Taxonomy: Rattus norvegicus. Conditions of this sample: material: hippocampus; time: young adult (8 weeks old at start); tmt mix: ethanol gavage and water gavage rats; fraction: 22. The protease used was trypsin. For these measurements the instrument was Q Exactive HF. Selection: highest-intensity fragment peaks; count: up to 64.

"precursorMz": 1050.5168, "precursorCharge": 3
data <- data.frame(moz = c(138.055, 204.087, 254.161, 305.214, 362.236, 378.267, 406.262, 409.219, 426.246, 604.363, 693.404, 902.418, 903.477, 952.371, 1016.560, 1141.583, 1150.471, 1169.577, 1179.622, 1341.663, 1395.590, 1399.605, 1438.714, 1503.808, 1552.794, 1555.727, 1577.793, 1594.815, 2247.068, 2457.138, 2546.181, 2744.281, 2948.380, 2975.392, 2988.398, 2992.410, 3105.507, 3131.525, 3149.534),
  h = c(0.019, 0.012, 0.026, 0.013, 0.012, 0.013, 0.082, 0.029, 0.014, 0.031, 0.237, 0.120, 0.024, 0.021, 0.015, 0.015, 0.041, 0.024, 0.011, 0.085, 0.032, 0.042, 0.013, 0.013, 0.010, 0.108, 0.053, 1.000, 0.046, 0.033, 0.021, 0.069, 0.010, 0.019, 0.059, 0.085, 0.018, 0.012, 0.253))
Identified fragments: y2-H2O+ = 254.16 | tag ion = 305.21 | a1+ = 378.27 | b1+ = 406.26 | y4-NH3+ = 409.22 | y4+ = 426.25 | b3+ = 604.36 | y7+ = 693.40 | b6+ = 903.48 | b7+ = 1016.56 | b8+ = 1179.62 | y12+ = 1341.66 | b11+ = 1555.73 | y14-NH3+ = 1577.79 | y14+ = 1594.82 | y19+ = 2247.07 | b18+ = 2457.14 | y22+ = 2546.18 | y24+ = 2744.28 | precursor+ = 3149.53
Leading candidate: [TMTpro]-TPTPSDLYC[Carbamidomethyl]TDPRPLYC[Carbamidomethyl]DGPLPGPR
Posterior probability: 0.90
Close rivals: -
Molecular formula: C132[13C]7H214N34[15N]2O43S2
Theoretical neutral mass: 3148.5282 Da
Error: +0.1 ppm
Share of listed intensity explained: 79%
Cleavages seen: 9 of 24
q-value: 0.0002
Measured neutral mass: 3148.529 Da
Residues whose order the peaks leave open: P2-T3, P4-D6, C9-D11, P12-R13, P14-D18, G19-L21, P22-R25